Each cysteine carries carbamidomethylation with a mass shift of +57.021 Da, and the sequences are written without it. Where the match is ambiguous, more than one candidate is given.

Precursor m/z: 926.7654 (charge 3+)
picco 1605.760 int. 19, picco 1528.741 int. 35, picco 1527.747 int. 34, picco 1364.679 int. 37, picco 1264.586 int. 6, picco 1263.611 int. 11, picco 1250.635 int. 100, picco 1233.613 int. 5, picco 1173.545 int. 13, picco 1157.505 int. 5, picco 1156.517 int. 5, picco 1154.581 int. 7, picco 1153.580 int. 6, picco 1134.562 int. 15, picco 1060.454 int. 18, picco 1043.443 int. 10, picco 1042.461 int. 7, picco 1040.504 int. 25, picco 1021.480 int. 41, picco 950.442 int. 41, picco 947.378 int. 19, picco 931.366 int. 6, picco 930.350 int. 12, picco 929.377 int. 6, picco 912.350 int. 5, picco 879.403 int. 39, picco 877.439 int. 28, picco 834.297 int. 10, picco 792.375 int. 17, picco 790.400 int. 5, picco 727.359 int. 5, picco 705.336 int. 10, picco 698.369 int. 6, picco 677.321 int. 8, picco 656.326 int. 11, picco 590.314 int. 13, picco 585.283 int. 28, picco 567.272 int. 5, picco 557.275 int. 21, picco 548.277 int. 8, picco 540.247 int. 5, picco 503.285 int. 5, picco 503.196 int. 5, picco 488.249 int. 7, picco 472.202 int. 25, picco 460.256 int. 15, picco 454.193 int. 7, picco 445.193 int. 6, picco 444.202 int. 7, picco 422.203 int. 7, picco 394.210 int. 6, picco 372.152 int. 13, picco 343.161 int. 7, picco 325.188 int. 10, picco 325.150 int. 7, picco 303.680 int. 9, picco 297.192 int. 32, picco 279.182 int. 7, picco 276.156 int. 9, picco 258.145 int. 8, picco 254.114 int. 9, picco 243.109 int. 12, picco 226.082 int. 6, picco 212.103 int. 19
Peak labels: 276.156 is y2 +EK, 503.285 is y4 +NI, 590.314 is y5 +S, 705.336 is y6 +D, 792.375 is y7 +S, 879.403 is y8 +S, 950.442 is y9 +A, 1021.480 is y10 +A, 1134.562 is y11 +L, 1263.611 is y12 +E, 1605.760 is y16, 243.109 is b2 +NQ, 372.152 is b3 +E, 503.196 is b4 +M, 834.297 is b7 +SDE, 947.378 is b8 +L, 1060.454 is b9 +I, 1173.545 is b10 +L, 258.145 is y2-H2O, 226.082 is b2-NH3, 929.377 is b8-H2O, 930.350 is b8-NH3, 1042.461 is b9-H2O, 1043.443 is b9-NH3, 1156.517 is b10-NH3, 343.161 is internal-PSSA, 445.193 is internal-SDEL, 472.202 is internal-PSSAE
First choice: NQEMSDELILPSSAELAASSDSNIEK
Probability correct: 0.90
Elemental formula: C114H188N30O48S
Error: -6.1 ppm
Intensity explained: 42%
Backbone bonds with an ion: 17 of 25
Protein match: Helix-turn-helix domain-containing protein (IGS65_007530, A0AAX1K288)
Protein's organism: Streptococcus mutans
Neutral mass: 2777.274 Da
Residues whose order the peaks leave open: N1-Q2, S5-E7, P11-A14, N23-I24, E25-K26

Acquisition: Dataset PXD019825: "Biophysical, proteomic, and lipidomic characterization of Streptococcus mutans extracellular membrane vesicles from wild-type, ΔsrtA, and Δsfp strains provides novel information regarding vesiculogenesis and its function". Material from Streptococcus mutans serotype C was analysed. Streptococcus mutans wild type and deletion mutants of sortase A and the 4'-phosphopantetheinyl transferase Sfp were compared. These runs are the proteomes of cytoplasmic membrane preparations from each strain. The design tests how the gene deletions change the membrane proteome. Sample conditions: material: cytoplasmic membrane; medium: Terleckyj defined medium; genotype: wild type. Protein digestion was performed with trypsin. Spectra were acquired on Q Exactive HF.